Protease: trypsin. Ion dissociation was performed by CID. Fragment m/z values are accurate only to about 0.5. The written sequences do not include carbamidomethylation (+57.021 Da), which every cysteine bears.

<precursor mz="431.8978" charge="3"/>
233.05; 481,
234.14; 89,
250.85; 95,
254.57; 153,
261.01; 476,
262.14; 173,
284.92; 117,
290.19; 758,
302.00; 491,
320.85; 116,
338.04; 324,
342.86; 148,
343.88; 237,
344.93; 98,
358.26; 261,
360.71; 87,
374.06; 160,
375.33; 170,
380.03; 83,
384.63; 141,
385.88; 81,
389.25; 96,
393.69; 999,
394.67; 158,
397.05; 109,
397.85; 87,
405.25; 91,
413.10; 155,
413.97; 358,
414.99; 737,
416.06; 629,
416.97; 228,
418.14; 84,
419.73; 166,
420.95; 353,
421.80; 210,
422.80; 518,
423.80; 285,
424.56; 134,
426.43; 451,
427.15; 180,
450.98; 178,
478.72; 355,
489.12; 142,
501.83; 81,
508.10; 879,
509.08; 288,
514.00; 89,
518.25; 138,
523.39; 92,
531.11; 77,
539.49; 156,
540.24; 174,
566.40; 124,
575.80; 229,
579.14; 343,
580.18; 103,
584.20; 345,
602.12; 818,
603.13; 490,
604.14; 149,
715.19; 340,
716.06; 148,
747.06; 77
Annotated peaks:
* 338.04 = y2
* 508.10 = y4
* 579.14 = y5
* 290.19 = y5^2
* 375.33 = y7^2
* 540.24 = y10^2
* 602.12 = b6
* 302.00 = b6^2
* 715.19 = b7
* 358.26 = b7^2
* 393.69 = b8^2
* 478.72 = b10^2
* 531.11 = y10-18^2
* 413.10 = b4-17 or b9-18^2
* 509.08 = y4 13C
* 580.18 = y5 13C
* 716.06 = b7 13C
Candidates, best first:
#1 TLQSDGLAGLYR (99%)
Share of listed intensity explained: 40%
Backbone bonds with an ion: 6 of 11
Observed mass: 1292.672 Da
Order not shown by the fragments: T1-L2, Q3-D5, G9-L10, Y11-R12